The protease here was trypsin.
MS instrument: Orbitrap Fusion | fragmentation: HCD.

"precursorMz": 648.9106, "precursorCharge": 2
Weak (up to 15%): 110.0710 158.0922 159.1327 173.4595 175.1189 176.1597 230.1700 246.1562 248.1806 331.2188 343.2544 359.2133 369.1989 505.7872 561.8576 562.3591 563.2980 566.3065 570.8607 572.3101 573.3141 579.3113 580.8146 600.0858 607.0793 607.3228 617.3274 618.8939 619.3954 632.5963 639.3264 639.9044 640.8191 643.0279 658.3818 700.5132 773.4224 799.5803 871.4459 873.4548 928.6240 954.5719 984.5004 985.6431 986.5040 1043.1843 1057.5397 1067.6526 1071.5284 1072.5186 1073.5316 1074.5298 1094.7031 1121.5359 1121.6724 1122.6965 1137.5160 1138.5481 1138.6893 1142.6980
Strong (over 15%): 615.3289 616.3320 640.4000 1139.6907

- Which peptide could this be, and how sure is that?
  #1 [+229.1629]-LK[+229.1629]VEGHR, almost certain, 99%

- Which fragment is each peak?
  110.0710 imm H | 158.0922 y1-NH3 | 175.1189 y1 | 230.1700 whole tag | 343.2544 b1 | 369.1989 y3 | 561.8576 b6^2+ | 562.3591 b6^2+ iso1 | 639.9044 p-H2O^2+ | 640.4000 p-NH3^2+ | 700.5132 b2 | 799.5803 b3 | 928.6240 b4 | 954.5719 y6 | 985.6431 b5 | 1094.7031 a6 | 1122.6965 b6